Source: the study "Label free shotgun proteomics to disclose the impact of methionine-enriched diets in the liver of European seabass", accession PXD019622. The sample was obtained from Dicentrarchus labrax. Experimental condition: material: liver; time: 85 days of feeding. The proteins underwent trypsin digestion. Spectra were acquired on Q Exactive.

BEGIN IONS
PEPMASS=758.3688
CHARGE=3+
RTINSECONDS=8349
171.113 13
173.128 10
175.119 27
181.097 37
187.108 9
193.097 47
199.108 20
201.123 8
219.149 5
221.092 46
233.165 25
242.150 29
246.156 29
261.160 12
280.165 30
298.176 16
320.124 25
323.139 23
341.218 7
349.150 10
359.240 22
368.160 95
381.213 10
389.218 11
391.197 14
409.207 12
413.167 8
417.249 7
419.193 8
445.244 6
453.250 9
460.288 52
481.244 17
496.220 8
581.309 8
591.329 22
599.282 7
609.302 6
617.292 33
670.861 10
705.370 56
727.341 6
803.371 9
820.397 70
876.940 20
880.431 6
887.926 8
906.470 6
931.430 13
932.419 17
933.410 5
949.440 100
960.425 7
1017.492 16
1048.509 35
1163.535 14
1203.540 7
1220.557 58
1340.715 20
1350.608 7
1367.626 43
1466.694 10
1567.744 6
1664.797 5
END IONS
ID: GYFIQPTVFGDVEDNMTIAR (high)
Modifications: none
Formula: C102H153N25O32S
Precursor error: +0.5 ppm
From protein: aldehyde dehydrogenase (NAD(+)) (LOC127367446, A0A8C4I7D7)
Residues: 432-451
Species: Dicentrarchus labrax
Measured neutral mass: 2272.085 Da
Residues the ladder does not order: G1-Y2
What each peak is:
mz,ion
175.119,y1
246.156,y2
359.240,y3
460.288,y4
591.329,y5
705.370,y6
820.397,y7
949.440,y8
1048.509,y9
1163.535,y10
1220.557,y11
1367.626,y12
1466.694,y13
1567.744,y14
1664.797,y15
221.092,b2
368.160,b3
481.244,b4
609.302,b5
906.470,b8
803.371,y7-NH3
931.430,y8-H2O
932.419,y8-NH3
1203.540,y11-NH3
1350.608,y12-NH3
887.926,y16-H2O(2+)
193.097,a2
453.250,a4
581.309,a5
171.113,internal PT-CO
173.128,internal TV-CO
181.097,internal PT-H2O
199.108,internal PT
201.123,internal TV
233.165,internal FI-CO
242.150,internal IQ
261.160,internal FI
280.165,internal PTV-H2O
298.176,internal PTV
320.124,internal FGD
389.218,internal FIQ
419.193,internal VFGD
445.244,internal PTVF
617.292,internal PTVFGD